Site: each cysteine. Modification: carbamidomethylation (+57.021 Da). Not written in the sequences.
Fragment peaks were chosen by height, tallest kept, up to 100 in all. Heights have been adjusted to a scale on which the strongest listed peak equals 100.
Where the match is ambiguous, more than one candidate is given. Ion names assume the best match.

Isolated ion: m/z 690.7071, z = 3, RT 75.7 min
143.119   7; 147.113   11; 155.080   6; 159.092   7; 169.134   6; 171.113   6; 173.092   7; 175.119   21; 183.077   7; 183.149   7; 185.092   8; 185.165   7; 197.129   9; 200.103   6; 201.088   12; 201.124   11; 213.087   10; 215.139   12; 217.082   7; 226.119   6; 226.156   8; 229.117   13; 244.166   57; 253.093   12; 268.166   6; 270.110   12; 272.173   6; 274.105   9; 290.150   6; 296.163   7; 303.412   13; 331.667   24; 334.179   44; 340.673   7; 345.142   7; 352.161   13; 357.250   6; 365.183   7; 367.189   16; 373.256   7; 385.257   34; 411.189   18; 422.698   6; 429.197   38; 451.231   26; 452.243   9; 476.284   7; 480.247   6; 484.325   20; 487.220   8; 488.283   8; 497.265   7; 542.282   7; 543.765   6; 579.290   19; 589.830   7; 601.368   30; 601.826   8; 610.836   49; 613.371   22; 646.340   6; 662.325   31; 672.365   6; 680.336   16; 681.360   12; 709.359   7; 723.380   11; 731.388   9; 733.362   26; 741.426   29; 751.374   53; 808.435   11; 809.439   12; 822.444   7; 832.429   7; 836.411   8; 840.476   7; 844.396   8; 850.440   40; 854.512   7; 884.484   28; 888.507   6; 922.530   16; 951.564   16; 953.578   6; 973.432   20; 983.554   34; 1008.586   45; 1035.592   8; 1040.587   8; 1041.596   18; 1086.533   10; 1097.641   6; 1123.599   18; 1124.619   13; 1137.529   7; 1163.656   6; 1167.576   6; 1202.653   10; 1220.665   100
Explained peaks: {"175.12": "y1 +R", "385.26": "y3 +PL", "484.33": "y4 +V", "613.37": "y5 +E", "741.43": "y6 +Q", "854.51": "y7 +L", "951.56": "y8 +P", "476.28": "y8^2+", "1008.59": "y9 +G", "1220.67": "y11 +PD", "610.84": "y11^2+", "253.09": "b2 +HD", "352.16": "b3 +V", "451.23": "b4 +V", "226.12": "b4^2+", "579.29": "b5 +Q", "290.15": "b5^2+", "680.34": "b6 +T", "340.67": "b6^2+", "751.37": "b7 +A", "850.44": "b8 +V", "1202.65": "y11-H2O", "601.83": "y11-H2O^2+", "662.33": "b6-H2O", "331.67": "b6-H2O^2+", "733.36": "b7-H2O", "367.19": "b7-H2O^2+", "832.43": "b8-H2O", "723.38": "a7", "822.44": "a8", "143.12": "int(AV-CO)", "155.08": "int(GP)", "169.13": "int(VP-CO)", "171.11": "int(AV)", "173.09": "int(TA)", "185.09": "int(PD-CO)", "197.13": "int(VP)", "201.12": "int(EV-CO)", "213.09": "int(PD)", "229.12": "int(EV)", "268.17": "int(AVP)", "270.11": "int(PDG)", "480.25": "int(PDGPL)"}
Likeliest peptide: HDVVQTAVPDGPLQEVPLR
Probability correct: 99%
Formula: C91H148N26O29
Calculated monoisotopic mass: 2069.0906 Da
Error: +4.3 ppm
Intensity explained: 54%
Bonds covered: 15 of 18
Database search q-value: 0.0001
Protein: Small subunit processome component 20 homolog (UTP20, O75691)
Location: 704-722
Protein's organism: Homo sapiens
Measured neutral mass: 2069.099 Da

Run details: Organism(s): Homo sapiens. Experimental condition: material: cells; extract: anti-Flag immunoprecipitation. The proteins were cleaved with trypsin. MS/MS on Q Exactive HF, fragmentation by HCD.